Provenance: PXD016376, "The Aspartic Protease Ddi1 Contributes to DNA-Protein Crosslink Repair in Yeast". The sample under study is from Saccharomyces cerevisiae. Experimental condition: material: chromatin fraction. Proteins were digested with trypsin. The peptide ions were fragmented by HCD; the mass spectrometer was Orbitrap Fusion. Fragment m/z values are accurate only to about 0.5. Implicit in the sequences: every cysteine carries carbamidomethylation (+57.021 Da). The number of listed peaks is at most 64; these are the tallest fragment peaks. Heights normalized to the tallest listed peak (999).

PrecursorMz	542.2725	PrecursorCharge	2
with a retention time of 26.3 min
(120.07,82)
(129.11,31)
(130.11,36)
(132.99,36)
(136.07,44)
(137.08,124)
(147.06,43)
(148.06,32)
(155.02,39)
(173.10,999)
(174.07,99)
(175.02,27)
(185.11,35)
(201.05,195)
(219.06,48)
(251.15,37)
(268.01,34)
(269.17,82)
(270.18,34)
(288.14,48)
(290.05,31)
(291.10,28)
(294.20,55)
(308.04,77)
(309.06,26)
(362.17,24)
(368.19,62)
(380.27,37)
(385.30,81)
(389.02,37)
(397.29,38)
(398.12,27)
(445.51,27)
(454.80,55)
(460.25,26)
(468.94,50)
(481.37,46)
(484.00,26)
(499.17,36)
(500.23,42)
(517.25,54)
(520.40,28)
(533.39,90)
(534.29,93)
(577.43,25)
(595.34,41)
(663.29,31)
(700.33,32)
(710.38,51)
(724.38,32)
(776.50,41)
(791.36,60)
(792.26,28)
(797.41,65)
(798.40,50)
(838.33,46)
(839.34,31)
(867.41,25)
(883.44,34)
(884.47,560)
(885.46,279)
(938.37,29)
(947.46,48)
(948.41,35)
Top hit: K(+8)FIHELCE
Confidence: fairly high
Mods: a heavy SILAC label on K1
Molecular formula: C42[13C]6H74N10[15N]2O14S
Calculated monoisotopic mass: 1082.5310 Da
Precursor error: -0.5 ppm
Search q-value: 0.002
Protein's organism: Saccharomyces cerevisiae
Observed mass: 1082.530 Da
Order taken from the database: F2-I3, C7-E8
Labelled peaks: Imm-F (120.07) | y1-H2O (130.11) | y2-H2O (290.05) | y2 (308.04) | b3-NH3 (380.27) | b3 (397.29) | b4-NH3 (517.25) | precursor-H2O 2+ (533.39) | b4 (534.29) | b5 (663.29) | b6 (776.50) | y7 (947.46) | y7 M+1 (948.41)